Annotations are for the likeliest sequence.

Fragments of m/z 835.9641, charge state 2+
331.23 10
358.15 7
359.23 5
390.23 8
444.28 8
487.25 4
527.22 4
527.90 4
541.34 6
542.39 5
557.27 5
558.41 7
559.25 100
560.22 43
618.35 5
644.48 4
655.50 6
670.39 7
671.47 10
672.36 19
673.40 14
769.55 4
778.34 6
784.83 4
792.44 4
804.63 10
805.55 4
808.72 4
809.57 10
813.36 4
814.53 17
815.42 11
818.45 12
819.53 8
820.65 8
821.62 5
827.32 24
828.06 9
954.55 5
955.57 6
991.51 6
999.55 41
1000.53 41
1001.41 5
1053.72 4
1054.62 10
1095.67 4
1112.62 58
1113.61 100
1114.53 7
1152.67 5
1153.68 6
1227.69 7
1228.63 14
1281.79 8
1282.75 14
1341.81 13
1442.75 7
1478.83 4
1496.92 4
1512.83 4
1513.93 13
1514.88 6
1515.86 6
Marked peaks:
  390.23 y4
  618.35 y6 +VE
  999.55 y10
  1112.62 y11 +L
  1227.69 y12 +D
  331.23 b1 +(tmt)-T
  444.28 b2 +L
  559.25 b3 +D
  672.36 b4 +L
  769.55 b5 +P
  954.55 b7 +AN
  1053.72 b8 +V
  1152.67 b9 +V
  1281.79 b10 +E
  1496.92 b13 +GSA
  813.36 y8-18
  1095.67 y11-17
  541.34 b3-18
  1478.83 b13-18
  644.48 a4
  827.32 prec-18^2
  560.22 b3 13C
Putative peptide: (tmt)-TLDLPANVVEGSAR (high)
Error: -3.9 ppm
Bonds covered: 10 of 13
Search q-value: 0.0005
Observed mass: 1669.914 Da

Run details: The sample material stems from Rattus norvegicus. Sample conditions: strain: Han Wistar (RjHan:WI); time: 12 weeks on diet; diet: CDAA and CSAA animals mixed in one TMT plex. The proteins underwent trypsin digestion. Instrument: Orbitrap Fusion Lumos (fragmentation by CID). Fragment tolerance: 0.5 m/z.